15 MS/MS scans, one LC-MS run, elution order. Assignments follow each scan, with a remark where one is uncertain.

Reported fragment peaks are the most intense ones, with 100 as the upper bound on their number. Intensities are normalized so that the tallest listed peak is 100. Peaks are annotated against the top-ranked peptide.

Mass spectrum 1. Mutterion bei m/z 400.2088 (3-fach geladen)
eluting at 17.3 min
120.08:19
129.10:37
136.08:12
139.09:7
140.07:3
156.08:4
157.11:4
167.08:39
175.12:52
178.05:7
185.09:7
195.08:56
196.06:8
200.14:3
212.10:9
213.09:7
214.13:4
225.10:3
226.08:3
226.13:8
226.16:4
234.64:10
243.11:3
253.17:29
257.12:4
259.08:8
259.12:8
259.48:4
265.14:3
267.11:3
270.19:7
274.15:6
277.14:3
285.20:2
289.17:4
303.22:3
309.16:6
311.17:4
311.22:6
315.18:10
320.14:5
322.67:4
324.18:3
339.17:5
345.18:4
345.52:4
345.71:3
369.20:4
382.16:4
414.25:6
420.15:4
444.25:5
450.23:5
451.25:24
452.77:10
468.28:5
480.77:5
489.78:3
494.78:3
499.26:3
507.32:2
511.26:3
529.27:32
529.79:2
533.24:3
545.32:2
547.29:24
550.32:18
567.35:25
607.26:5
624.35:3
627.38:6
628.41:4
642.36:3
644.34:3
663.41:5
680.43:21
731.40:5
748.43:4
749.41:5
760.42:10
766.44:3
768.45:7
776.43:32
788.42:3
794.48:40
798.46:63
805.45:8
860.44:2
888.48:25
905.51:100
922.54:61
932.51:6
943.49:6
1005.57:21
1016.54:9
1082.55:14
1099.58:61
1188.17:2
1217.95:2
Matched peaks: 905.51 = y7-NH3 | 922.54 = y7 | 175.12 = y1 | 794.48 = y6 | 567.35 = y4 | 451.25 = y3-NH3 | 1005.57 = y8-CH4SO | 680.43 = y5 | 550.32 = y4-NH3 | 234.64 = y3^2 | 259.08 = b2-H2O | 226.13 = y3-NH3^2 | 213.09 = b2-CH4SO | 663.41 = y5-NH3 | 468.28 = y3 | 157.11 = y1-H2O
Best hit: EM(ox)QNLVHRR - 99%
Mods: oxidation on M2 | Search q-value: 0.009 | Neutral mass: 1197.605 Da

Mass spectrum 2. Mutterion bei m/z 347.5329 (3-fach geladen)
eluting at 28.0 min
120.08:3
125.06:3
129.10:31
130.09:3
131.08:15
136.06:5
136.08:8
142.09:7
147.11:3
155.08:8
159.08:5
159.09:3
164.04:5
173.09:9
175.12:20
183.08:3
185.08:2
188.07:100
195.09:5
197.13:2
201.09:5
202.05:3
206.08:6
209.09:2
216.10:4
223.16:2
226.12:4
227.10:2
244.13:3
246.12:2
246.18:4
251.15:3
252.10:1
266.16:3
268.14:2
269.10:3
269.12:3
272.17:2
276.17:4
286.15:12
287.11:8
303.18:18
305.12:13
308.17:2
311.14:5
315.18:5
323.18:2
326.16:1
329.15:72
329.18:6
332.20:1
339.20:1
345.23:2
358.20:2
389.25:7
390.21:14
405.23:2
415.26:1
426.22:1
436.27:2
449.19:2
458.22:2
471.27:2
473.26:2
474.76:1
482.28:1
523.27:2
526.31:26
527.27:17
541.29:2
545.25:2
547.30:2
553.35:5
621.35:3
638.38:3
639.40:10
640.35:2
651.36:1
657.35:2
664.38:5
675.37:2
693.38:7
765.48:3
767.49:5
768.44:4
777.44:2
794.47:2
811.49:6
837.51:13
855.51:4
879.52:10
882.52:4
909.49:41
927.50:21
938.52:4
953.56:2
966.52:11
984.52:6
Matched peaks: 526.31 = y4 | 175.12 = y1 | 131.08 = a2 | 639.40 = y5 | 389.25 = y3 | 767.49 = y6 | 159.08 = b2 | 882.52 = y7 | 276.17 = y2 | 953.56 = y8
Best hit: SADKIHITR - 90%
Mods: none | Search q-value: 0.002 | Neutral mass: 1039.577 Da

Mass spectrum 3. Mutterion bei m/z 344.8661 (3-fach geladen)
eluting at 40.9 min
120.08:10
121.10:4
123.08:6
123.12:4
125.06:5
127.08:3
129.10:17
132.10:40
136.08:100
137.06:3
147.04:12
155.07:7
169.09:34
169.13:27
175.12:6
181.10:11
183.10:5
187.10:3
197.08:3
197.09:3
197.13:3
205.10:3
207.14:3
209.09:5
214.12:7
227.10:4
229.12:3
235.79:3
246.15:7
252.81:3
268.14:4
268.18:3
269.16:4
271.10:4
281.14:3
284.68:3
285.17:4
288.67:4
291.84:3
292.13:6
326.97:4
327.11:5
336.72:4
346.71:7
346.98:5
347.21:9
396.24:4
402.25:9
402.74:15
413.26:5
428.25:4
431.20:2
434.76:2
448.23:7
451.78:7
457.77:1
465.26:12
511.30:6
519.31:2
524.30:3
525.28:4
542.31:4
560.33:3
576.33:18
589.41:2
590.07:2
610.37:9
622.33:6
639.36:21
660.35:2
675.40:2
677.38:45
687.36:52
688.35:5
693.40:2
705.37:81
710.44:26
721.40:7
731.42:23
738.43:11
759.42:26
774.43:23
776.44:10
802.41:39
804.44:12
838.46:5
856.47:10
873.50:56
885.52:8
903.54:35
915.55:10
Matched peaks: 136.08 = Imm-Y | 705.37 = b5 | 687.36 = b5-H2O | 677.38 = a5 | 132.10 = y1 | 576.33 = b4 | 448.23 = b3 | 511.30 = int RKEP | 292.13 = b2 | 688.35 = b5-NH3 | 413.26 = int QRK | 542.31 = int QRKE | 288.67 = b4^2 | 431.20 = b3-NH3
Best hit: YQRKEPVI - 99%
Mods: none | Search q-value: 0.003 | Neutral mass: 1031.576 Da

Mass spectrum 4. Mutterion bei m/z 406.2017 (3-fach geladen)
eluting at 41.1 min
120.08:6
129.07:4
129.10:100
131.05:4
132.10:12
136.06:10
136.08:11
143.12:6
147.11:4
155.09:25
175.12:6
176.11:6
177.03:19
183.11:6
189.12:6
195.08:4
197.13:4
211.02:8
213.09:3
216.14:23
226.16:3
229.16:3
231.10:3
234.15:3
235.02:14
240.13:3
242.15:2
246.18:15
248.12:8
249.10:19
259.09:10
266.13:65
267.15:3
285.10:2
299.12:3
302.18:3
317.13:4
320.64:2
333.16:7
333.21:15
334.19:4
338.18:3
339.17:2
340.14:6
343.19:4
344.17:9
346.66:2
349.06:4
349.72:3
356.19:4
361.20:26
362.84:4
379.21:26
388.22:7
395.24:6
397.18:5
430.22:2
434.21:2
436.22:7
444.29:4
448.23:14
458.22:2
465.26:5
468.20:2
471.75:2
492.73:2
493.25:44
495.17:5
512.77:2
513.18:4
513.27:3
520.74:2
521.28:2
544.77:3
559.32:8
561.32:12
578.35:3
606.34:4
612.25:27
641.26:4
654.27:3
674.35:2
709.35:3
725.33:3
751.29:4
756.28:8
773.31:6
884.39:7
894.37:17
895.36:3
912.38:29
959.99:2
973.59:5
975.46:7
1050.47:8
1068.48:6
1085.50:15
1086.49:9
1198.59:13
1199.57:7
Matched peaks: 912.38 = b7-NH3 | 1085.50 = b9 | 132.10 = y1 | 756.28 = b6-NH3 | 559.32 = y5 | 1068.48 = b9-NH3 | 189.12 = y2 | 773.31 = b6 | 397.18 = b3-NH3 | 444.29 = y4 | 641.26 = b5-NH3 | 544.77 = y9^2 | 674.35 = y6 | 320.64 = b5-H2O^2
Best hit: QEREDDRVGL - 90%
Mods: none | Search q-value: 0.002 | Neutral mass: 1215.583 Da

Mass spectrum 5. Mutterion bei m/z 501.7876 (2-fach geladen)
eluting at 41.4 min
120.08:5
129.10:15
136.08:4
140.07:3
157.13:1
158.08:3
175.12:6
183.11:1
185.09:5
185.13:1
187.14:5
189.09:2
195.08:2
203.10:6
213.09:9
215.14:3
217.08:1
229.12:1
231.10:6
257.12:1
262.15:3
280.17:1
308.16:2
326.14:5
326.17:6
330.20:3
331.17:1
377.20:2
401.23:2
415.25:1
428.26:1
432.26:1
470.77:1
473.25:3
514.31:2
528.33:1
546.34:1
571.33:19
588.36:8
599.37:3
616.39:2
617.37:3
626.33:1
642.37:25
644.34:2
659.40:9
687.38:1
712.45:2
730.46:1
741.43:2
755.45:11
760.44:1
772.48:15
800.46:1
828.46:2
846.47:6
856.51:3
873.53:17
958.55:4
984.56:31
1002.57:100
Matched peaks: 1002.57 = precursor | 642.37 = y6-NH3 | 571.33 = y5-NH3 | 873.53 = y8 | 772.48 = y7 | 755.45 = y7-NH3 | 659.40 = y6 | 213.09 = b2-H2O | 588.36 = y5 | 231.10 = b2 | 326.17 = b3-H2O | 203.10 = a2 | 175.12 = y1 | 330.20 = y6^2 | 856.51 = y8-NH3 | 262.15 = y2 | 828.46 = b8 | 401.23 = y3-NH3 | 741.43 = b7 | 514.31 = y4-NH3 | 800.46 = a8 | 428.26 = y8-H2O^2
Best hit: ETLAGLRSR - 99%
Mods: none | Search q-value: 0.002 | Neutral mass: 1001.561 Da

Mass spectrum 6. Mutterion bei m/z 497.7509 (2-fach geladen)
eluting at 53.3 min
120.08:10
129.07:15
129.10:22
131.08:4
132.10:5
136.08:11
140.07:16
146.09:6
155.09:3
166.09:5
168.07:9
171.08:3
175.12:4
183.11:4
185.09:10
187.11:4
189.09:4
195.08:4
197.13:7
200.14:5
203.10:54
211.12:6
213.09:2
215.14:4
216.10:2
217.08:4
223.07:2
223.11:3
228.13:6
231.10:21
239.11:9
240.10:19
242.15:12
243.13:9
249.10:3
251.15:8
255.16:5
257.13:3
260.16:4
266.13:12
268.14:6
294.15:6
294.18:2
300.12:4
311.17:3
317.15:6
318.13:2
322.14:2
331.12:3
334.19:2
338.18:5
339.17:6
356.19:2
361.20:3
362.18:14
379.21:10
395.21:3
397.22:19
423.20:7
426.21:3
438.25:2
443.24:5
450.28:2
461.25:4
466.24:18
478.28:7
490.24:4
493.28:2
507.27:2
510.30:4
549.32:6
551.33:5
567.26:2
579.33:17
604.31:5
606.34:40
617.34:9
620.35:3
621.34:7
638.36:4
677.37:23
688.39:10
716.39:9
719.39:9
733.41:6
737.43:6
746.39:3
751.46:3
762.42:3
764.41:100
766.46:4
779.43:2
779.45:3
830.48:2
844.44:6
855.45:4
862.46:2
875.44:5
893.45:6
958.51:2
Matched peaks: 764.41 = y8 | 203.10 = a2 | 606.34 = y6 | 677.37 = y7 | 231.10 = b2 | 120.08 = Imm-F | 478.28 = y4 | 893.45 = y9 | 549.32 = y5 | 166.09 = y1 | 875.44 = y9-H2O | 300.12 = b3-H2O | 461.25 = y4-NH3 | 746.39 = y8-H2O | 223.11 = y2 | 213.09 = b2-H2O | 318.13 = b3 | 216.10 = int SAG
Best hit: TESAGARVGF - 80%; or TESAGAVRGF - 20%
Two adjacent residues could be the other way round.
Neutral mass: 993.487 Da

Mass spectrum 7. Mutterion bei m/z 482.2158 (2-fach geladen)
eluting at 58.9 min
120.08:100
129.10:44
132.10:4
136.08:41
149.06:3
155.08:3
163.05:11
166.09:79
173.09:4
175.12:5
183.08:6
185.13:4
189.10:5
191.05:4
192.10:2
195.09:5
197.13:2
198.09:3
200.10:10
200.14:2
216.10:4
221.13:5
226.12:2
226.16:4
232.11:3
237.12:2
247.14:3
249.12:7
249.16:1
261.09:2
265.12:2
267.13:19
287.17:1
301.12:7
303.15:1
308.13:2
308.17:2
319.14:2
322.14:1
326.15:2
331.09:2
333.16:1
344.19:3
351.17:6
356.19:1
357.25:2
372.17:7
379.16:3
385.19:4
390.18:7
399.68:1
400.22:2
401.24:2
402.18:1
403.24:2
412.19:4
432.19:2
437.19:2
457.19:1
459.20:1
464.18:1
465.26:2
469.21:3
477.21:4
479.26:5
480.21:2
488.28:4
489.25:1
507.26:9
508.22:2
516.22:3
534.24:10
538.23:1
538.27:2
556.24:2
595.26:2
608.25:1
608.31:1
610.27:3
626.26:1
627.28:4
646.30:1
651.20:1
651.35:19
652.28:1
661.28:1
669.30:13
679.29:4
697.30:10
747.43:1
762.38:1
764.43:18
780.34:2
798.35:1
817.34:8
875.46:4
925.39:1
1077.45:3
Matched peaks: 120.08 = Imm-F | 166.09 = y1 | 136.08 = Imm-Y | 267.13 = y2 | 669.30 = a7 | 163.05 = a2 | 697.30 = b7 | 534.24 = b6 | 390.18 = b4 | 249.12 = y2-H2O | 372.17 = b4-H2O | 191.05 = b2 | 216.10 = int ASG | 679.29 = b7-H2O | 412.19 = y3-H2O | 477.21 = b5 | 627.28 = y6-H2O | 198.09 = int ASG-H2O | 516.22 = b6-H2O | 379.16 = int ASGY | 344.19 = int KASG | 232.11 = int CK | 469.21 = y4-H2O | 319.14 = b3 | 556.24 = y5-H2O | 308.13 = int SGY | 265.12 = int YT | 200.14 = int KA | 237.12 = int YT-CO | 780.34 = b8-H2O | 322.14 = int GYT | 459.20 = b5-H2O | 303.15 = int CKA | 287.17 = int KAS | 399.68 = b8^2 | 798.35 = b8
Best hit: SCKASGYTF - 99%
Mods: none | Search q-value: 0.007 | Neutral mass: 962.417 Da

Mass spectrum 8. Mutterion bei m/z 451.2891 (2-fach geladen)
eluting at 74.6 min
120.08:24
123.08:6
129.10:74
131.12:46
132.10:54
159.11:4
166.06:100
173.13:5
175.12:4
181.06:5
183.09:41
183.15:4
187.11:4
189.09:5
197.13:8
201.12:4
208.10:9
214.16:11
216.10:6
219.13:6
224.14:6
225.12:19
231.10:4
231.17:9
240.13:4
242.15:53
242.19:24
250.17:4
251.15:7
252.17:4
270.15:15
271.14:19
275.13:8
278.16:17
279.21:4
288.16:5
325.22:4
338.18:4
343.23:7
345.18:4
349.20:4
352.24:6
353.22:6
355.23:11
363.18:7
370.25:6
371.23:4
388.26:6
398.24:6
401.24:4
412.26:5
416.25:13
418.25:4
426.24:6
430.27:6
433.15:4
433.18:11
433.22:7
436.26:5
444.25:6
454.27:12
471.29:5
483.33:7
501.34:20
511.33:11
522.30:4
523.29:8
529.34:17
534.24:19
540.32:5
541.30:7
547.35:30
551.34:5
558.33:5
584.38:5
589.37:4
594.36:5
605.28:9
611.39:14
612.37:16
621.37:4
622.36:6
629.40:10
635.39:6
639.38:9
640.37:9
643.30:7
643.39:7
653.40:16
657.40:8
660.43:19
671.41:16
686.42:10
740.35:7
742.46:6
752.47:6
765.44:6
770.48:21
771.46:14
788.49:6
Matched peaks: 132.10 = y1 | 242.15 = b2 | 547.35 = y5 | 770.48 = b7 | 660.43 = y6 | 225.12 = b2-NH3 | 529.34 = y5-H2O | 671.41 = b6 | 653.40 = b6-H2O | 270.15 = int TSV-H2O | 771.46 = y7-NH3 | 416.25 = int KTSV | 214.16 = a2 | 355.23 = b3 | 231.17 = y2 | 483.33 = b4 | 343.23 = int LKT | 430.27 = int LKTS | 224.14 = b2-H2O | 752.47 = b7-H2O | 370.25 = int QLK | 788.49 = y7 | 288.16 = int TSV | 471.29 = int QLKT | 584.38 = b5 | 401.24 = y4-H2O | 325.22 = int LKT-H2O
Best hit: IQLKTSVI - 99%
Mods: none | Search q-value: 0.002 | Neutral mass: 900.564 Da

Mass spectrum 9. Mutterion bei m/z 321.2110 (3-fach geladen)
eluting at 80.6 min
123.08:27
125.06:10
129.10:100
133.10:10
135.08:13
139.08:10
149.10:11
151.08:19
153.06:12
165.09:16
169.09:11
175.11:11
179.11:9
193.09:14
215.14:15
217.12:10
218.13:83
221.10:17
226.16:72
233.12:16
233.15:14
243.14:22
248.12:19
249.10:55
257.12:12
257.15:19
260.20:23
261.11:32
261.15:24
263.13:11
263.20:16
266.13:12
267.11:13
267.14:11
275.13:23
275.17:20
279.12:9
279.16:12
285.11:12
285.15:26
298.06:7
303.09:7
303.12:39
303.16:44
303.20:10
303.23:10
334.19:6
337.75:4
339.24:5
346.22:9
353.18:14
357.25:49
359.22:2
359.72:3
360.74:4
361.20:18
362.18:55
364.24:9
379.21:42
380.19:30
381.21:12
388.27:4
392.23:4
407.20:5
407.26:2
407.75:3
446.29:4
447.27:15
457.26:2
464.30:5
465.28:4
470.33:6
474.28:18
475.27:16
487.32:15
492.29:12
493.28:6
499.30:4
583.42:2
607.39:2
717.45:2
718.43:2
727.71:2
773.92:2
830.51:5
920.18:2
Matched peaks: 362.18 = b3-NH3 | 357.25 = y3 | 379.21 = b3 | 260.20 = y2 | 474.28 = b4-H2O | 361.20 = b3-H2O | 475.27 = b4-NH3 | 492.29 = b4 | 303.20 = b5^2 | 470.33 = y4 | 464.30 = a4 | 339.24 = y3-H2O | 360.74 = y6^2 | 407.26 = b7-NH3^2 | 583.42 = y5
Best hit: IQHLIPKI - 98%
Mods: none | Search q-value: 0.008 | Neutral mass: 960.611 Da

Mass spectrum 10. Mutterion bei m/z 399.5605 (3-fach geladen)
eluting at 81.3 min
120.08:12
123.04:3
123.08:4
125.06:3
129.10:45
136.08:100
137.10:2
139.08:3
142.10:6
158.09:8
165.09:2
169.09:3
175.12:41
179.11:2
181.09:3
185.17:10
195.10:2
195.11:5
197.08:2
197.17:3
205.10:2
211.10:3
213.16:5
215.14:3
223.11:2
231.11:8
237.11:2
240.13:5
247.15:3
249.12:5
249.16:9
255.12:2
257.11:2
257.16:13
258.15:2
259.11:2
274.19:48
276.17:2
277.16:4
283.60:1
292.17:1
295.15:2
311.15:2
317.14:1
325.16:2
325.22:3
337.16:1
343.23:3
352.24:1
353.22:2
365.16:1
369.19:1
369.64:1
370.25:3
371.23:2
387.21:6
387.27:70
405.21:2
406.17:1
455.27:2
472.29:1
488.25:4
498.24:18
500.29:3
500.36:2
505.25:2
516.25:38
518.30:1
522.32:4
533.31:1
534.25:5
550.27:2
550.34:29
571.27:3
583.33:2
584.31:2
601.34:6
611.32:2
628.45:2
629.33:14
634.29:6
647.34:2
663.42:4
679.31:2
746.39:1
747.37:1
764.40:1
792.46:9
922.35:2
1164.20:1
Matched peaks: 136.08 = Imm-Y | 387.27 = y3 | 274.19 = y2 | 175.12 = y1 | 516.25 = b4-H2O | 550.34 = y4 | 629.33 = b5-H2O | 257.16 = y2-NH3 | 120.08 = Imm-F | 185.17 = int IV-CO | 249.16 = int LY-CO | 792.46 = y6 | 158.09 = y1-NH3 | 387.21 = b3-H2O | 240.13 = int KE-H2O | 213.16 = int IV | 534.25 = b4 | 249.12 = a2 | 663.42 = y5 | 277.16 = int LY | 370.25 = y3-NH3 | 405.21 = b3 | 647.34 = b5 | 371.23 = int KEL | 259.11 = b2-H2O | 353.22 = int KEL-H2O | 276.17 = int FK | 258.15 = int KE | 533.31 = y4-NH3 | 518.30 = int FKEL
Best hit: EFKELYIVR - 98%
Mods: none | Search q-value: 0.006 | Neutral mass: 1195.660 Da

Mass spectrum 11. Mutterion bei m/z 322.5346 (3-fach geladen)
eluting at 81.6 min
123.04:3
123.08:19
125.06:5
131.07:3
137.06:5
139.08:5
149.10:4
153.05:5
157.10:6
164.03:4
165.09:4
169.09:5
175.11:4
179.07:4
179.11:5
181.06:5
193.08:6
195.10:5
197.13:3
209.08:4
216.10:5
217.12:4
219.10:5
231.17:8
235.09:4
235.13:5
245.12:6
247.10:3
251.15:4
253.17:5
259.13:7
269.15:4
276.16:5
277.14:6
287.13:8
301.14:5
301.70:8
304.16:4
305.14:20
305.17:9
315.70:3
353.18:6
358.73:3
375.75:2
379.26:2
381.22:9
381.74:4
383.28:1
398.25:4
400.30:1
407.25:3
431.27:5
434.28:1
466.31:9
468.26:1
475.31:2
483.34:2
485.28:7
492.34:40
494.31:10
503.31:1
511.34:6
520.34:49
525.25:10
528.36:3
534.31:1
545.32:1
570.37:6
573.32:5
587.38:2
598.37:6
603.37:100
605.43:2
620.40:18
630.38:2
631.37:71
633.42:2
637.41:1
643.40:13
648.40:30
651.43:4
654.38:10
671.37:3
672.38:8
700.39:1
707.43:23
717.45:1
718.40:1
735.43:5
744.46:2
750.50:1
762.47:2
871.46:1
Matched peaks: 707.43 = a6 | 231.17 = y2 | 485.28 = b4 | 598.37 = b5 | 570.37 = a5 | 735.43 = b6 | 216.10 = b2 | 431.27 = y7-NH3^2 | 375.75 = y6^2 | 637.41 = y5 | 468.26 = b4-NH3 | 718.40 = b6-NH3 | 750.50 = y6
Best hit: SQLRLHLV - 90%
Mods: none | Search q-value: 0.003 | Neutral mass: 964.582 Da

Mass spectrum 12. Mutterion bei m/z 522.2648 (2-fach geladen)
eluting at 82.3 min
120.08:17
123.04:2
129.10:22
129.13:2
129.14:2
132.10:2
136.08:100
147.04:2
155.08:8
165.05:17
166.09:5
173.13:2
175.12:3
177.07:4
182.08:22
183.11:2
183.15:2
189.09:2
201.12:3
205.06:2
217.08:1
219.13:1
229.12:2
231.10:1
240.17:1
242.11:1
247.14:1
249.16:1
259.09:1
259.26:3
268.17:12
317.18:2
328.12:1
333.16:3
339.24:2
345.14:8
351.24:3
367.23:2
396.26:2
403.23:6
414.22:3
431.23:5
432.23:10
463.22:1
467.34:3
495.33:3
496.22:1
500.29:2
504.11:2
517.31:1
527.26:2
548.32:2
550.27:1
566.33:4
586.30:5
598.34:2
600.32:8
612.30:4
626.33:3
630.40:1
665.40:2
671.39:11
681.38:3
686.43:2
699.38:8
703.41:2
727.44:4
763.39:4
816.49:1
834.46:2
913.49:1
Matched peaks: 136.08 = Imm-Y | 182.08 = y1 | 268.17 = int PGL | 671.39 = a7 | 432.23 = b4 | 699.38 = b7 | 345.14 = y2 | 155.08 = int PG | 586.30 = b6 | 431.23 = int PGLY | 612.30 = y5 | 177.07 = a2 | 333.16 = b3 | 681.38 = b7-H2O | 414.22 = b4-H2O | 367.23 = int VPGL | 205.06 = b2
Best hit: TCKVPGLYY - 99%
Mods: none | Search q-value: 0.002 | Neutral mass: 1042.515 Da

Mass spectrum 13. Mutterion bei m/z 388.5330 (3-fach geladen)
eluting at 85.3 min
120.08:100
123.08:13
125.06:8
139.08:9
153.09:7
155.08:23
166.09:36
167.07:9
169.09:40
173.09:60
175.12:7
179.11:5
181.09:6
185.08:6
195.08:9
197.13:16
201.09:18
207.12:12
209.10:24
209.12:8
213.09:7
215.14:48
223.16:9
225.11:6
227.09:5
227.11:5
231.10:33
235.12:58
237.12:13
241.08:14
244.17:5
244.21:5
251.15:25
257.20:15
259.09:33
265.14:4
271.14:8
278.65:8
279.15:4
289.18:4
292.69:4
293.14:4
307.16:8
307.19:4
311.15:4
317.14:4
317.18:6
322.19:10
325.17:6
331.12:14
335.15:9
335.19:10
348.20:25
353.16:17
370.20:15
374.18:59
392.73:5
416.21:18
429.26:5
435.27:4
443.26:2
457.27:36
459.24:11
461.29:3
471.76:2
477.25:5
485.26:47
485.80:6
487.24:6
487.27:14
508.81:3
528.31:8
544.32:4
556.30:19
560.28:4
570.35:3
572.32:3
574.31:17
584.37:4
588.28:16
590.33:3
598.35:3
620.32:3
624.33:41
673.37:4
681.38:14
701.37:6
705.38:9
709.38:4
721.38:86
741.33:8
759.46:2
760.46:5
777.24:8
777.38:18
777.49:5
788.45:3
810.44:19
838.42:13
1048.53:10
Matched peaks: 120.08 = Imm-F | 721.38 = y6 | 173.09 = a2 | 374.18 = y3 | 485.26 = int PHIH | 624.33 = y5 | 166.09 = y1 | 348.20 = int LPH | 556.30 = int PHIHA | 201.09 = b2 | 487.27 = y4 | 237.12 = y2 | 322.19 = int IHA | 477.25 = int ELPH | 461.29 = int LPHI
Best hit: AEELPHIHAF - 99%
Mods: none | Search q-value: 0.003 | Neutral mass: 1162.577 Da

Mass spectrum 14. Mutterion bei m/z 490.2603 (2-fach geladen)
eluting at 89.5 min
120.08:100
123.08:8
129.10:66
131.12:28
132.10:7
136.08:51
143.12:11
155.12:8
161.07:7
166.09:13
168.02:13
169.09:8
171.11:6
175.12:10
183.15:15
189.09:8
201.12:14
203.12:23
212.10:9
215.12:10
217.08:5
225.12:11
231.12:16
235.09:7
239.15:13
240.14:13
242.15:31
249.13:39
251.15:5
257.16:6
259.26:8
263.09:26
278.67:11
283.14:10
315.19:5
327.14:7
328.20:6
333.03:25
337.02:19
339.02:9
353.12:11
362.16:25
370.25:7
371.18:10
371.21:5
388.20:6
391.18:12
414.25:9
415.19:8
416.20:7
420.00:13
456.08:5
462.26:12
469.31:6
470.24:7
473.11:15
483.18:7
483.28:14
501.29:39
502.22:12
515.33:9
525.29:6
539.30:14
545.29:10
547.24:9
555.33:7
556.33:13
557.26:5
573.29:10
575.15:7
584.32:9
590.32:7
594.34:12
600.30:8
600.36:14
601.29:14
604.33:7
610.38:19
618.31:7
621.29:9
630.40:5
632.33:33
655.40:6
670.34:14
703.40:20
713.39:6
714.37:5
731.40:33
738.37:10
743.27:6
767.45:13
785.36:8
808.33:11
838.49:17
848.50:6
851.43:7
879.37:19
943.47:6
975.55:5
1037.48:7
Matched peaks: 501.29 = b4 | 249.13 = y2 | 731.40 = b6 | 632.33 = b5 | 242.15 = b2 | 703.40 = a6 | 231.12 = y2-H2O | 483.28 = b4-H2O | 225.12 = b2-NH3 | 738.37 = y6 | 370.25 = b3 | 604.33 = a5 | 713.39 = b6-H2O | 714.37 = b6-NH3 | 251.15 = b4^2
Best hit: LQKMMVMV - 95%
Mods: none | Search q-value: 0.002 | Neutral mass: 978.506 Da

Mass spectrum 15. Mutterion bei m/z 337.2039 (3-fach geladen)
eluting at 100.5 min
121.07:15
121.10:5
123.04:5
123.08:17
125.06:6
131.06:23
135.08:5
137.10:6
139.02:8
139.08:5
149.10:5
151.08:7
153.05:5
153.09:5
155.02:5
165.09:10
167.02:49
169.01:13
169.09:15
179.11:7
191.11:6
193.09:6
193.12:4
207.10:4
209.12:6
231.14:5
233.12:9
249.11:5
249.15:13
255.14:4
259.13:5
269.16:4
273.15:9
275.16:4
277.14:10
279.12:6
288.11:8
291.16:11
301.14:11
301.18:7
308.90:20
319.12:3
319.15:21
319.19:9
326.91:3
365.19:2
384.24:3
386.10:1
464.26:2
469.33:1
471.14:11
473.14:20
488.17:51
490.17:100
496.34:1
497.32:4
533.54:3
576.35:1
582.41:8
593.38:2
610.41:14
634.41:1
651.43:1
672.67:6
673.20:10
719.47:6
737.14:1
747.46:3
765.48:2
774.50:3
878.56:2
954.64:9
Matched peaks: 269.16 = y2 | 878.56 = y7 | 651.43 = y5 | 634.41 = y5-NH3
Best hit: MNIRILHI - 85%; or something else - 15%
Mods: none | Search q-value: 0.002 | Neutral mass: 1008.590 Da

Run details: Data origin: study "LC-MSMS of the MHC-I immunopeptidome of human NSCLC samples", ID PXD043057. The sample material stems from Homo sapiens. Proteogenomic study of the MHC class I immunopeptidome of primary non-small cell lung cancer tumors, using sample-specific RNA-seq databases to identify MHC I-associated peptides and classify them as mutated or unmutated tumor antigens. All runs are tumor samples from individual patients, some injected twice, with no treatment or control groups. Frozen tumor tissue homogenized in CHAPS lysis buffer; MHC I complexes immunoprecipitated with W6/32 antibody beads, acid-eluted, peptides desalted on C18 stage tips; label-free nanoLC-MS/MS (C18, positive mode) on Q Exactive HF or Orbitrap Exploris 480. The samples were not digested with a protease.